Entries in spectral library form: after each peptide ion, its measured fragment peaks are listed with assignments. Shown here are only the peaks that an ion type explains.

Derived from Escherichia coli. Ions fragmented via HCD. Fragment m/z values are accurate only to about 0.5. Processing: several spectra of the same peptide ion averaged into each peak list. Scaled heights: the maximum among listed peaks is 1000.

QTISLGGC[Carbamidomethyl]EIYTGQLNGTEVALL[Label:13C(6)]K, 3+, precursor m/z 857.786
266.2/454 y2
343.2/365 b3
379.3/392 y3
409.3/321 b8++
413.3/491 b4-NH3
450.4/629 y4
525.3/329 b5-H2O
526.3/423 b5-NH3
640.3/348 b7-NH3
657.3/371 b7
836.5/568 y8
837.5/324 y8 13C
946.4/526 b9
950.6/1000 y9
951.5/450 y9 13C
1041.5/347 b10-H2O
1042.5/363 b10-NH3
1059.6/408 b10
1063.7/572 y10
1248.7/463 y12
1349.7/409 y13
Estimated probability: 0.99

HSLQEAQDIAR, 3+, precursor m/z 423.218
225.2/873 b2
233.7/161 b4++
246.4/334 y2
302.1/220 y5++
333.6/192 b6++
338.3/901 b3
359.2/671 y3
466.2/496 b4 or y8++
474.3/323 y4
595.2/1000 b5
602.3/808 y5
666.3/292 b6
Estimated probability: 0.99